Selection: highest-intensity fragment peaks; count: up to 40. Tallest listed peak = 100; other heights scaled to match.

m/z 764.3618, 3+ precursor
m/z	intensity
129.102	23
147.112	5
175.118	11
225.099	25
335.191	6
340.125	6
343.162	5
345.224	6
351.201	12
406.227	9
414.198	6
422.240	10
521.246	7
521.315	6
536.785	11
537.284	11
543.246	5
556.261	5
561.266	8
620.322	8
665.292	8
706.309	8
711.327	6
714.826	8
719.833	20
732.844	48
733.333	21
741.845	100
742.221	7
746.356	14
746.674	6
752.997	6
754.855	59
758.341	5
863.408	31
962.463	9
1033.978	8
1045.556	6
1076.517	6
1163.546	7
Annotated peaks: 147.112 y1 +K, 335.191 y3 +TS, 406.227 y4 +A, 521.246 y5 +D, 620.322 y6 +V, 863.408 y8 +DQ, 962.463 y9 +V, 1076.517 y10 +N, 1163.546 y11 +S, 1033.978 y19++, 225.099 b2 +SH, 340.125 b3 +D, 665.292 b12++, 714.826 b13++ +V, 129.102 y1-H2O, 706.309 b13-NH3++, 758.341 parent-H2O+++, 343.162 VDQ internal, 414.198 QVDA internal
Putative peptide: SHDSEKLETTSNVDQVDATSK
Certainty: 0.99
Other contenders: n/a
Calculated mass: 2290.0561 Da; Error: +3.3 ppm; Matched intensity: 33%; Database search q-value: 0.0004; Residues the ladder does not order: S1-H2, S4-T10, D14-Q15, T19-S20

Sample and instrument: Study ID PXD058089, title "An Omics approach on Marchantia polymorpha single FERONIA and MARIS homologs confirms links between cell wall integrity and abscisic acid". Sample organism: Marchantia polymorpha. Experimental condition: run type: fraction series; material: thallus with rhizoids; pooled conditions: Tak-1, Tak-2, Mpfer-1, Mpmri-1; extract: strong cation exchange fractionation; fraction: SCX fraction 6. Enzymatic digestion was performed using trypsin. MS/MS on Q Exactive Plus, fragmentation by HCD.